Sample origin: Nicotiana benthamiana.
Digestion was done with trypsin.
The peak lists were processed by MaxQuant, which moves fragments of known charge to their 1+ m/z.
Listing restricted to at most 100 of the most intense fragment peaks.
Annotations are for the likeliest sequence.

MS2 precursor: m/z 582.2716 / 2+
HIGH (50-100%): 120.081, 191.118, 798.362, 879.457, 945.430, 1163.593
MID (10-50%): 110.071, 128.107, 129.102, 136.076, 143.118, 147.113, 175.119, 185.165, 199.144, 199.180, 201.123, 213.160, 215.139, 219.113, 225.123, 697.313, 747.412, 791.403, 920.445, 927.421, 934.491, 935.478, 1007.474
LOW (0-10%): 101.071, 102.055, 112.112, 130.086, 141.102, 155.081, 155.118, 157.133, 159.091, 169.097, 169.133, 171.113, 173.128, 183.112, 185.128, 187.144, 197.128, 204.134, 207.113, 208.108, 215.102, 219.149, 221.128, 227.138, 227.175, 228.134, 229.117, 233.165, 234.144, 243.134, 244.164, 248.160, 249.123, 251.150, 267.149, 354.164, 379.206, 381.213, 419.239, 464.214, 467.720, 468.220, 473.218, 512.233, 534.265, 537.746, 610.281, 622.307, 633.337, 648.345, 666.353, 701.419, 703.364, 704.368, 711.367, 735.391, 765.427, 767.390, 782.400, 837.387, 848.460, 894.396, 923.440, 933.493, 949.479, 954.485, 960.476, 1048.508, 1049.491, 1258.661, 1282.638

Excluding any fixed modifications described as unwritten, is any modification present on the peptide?
No modification to report.

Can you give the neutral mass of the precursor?
Subtract 1.00728 from the m/z and multiply the result by 2: 1162.529 Da.

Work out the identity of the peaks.
120.081 imm F, 129.102 y1-H2O, 130.086 y1-NH3, 147.113 y1, 191.118 a2, 219.113 b2, 234.144 y2, 381.213 y3, 464.214 y8-H2O^2, 473.218 y8^2, 537.746 y9-H2O^2, 610.281 y5, 697.313 y6, 798.362 y7, 927.421 y8-H2O, 945.430 y8

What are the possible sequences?
AFFTSNDFSK [very strong]

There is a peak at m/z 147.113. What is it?
The ion y1 gives the peak at m/z 147.113; it corresponds to the last residue (K), charge 1+.

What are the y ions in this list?
y1, y2, y3, y5, y6, y7 and y8.